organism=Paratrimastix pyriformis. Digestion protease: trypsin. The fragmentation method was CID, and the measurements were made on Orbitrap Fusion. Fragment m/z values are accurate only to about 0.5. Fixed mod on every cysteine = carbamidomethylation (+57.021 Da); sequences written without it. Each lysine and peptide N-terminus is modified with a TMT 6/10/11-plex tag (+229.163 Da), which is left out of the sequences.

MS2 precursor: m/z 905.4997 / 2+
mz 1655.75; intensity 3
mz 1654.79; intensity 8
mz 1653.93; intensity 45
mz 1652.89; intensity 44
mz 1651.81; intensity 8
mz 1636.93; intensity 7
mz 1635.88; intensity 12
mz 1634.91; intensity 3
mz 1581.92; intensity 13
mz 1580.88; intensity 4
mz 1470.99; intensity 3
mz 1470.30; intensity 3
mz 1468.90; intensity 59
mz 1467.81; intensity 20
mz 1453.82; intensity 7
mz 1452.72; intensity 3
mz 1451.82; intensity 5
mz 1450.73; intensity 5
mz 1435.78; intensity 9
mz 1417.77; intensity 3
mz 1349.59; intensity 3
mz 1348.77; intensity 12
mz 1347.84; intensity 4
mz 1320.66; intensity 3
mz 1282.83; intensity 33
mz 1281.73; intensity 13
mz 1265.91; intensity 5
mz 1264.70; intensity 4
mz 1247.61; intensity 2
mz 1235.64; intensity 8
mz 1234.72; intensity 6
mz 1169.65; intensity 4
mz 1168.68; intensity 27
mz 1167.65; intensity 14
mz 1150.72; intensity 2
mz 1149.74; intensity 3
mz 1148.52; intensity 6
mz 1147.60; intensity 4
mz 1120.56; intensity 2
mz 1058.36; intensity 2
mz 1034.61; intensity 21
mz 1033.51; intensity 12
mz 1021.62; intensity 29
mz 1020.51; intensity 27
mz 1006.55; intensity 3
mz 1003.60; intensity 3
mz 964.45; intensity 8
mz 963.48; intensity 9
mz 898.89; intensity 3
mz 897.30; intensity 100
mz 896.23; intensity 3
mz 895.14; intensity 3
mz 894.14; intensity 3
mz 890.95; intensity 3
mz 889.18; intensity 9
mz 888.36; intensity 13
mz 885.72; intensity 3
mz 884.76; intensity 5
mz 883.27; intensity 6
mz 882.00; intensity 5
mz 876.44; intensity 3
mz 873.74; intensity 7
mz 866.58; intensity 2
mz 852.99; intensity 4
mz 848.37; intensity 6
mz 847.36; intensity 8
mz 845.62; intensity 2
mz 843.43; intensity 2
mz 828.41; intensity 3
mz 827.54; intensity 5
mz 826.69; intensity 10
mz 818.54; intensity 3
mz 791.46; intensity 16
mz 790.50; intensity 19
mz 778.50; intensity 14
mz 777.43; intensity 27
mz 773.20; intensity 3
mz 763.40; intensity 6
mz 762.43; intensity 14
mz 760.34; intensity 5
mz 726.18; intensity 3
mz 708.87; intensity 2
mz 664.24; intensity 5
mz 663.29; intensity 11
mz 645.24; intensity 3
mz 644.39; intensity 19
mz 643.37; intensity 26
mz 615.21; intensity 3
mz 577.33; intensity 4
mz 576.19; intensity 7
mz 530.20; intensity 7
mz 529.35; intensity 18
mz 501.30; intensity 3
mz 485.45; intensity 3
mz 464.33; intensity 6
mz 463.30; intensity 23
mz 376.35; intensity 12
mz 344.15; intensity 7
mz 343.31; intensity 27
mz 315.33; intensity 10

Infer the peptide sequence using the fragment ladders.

A precursor at m/z 905.4997 with charge 2+ means a neutral mass of 1808.985 Da.

y ladder (C-terminus first), start = water + proton (19.018):
y1 376.35: +357.33 = K(+229.16)
y2 463.30: +86.95 = S
y4 663.29: +199.99 = a gap that fits A + E, or L/I + S, or T + V (order open)
y5 777.43: +114.14 = N
y 963.48: +186.05 = a gap that fits W, or A + D, or E + G, or S + V (order open)
y 1020.51: +57.03 = G
y 1167.65: +147.14 = F
y 1281.73: +114.08 = N
y 1467.81: +186.08 = W
The whole peptide (MH+) lies 342.18 above the last y ion, matching L/I with the terminal +229.16

The b series goes from the N-terminus, and its starting value is a proton (1.007):
b1 343.31: +342.30 = L/I with the terminal +229.16
b2 529.35: +186.04 = W
b3 643.37: +114.02 = N
b4 790.50: +147.13 = F
b5 847.36: +56.86 = G
b 1033.51: +186.15 = a gap that fits W, or A + D, or E + G, or S + V (order open)
b 1147.60: +114.09 = N
b 1234.72: +87.12 = S
b 1347.84: +113.12 = L/I
Subtract the last b ion from the whole peptide (MH+, less water): 444.14 = a gap that fits K(+229.16) + S (order open)

So far the sequence reads LWNFG{186.15}NSLSK, with masses in place of the unread parts. Leu and Ile weigh the same, so both are written L.

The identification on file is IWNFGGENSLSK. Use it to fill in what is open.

The gap of 186.15 is GE, calculated 186.064.
The whole peptide comes to 1808.983 Da, against 1808.985 measured.

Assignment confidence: confident
Annotation: y1 = 376.35, y2 = 463.30, y4 = 663.29, y5 = 777.43, y7 = 963.48, y8 = 1020.51, y9 = 1167.65, y10 = 1281.73, y11 = 1467.81, b1 = 343.31, b2 = 529.35, b3 = 643.37, b4 = 790.50, b5 = 847.36, b7 = 1033.51, b8 = 1147.60, b9 = 1234.72, b10 = 1347.84, y8-NH3 = 1003.60, y10-NH3 = 1264.70, y11-NH3 = 1450.73, b11-NH3 = 1417.77, a1 = 315.33, a2 = 501.30, a4 = 762.43, y2 iso1 = 464.33, b2 iso1 = 530.20, y4 iso1 = 664.24, y5 iso1 = 778.50, y11-NH3 iso1 = 1451.82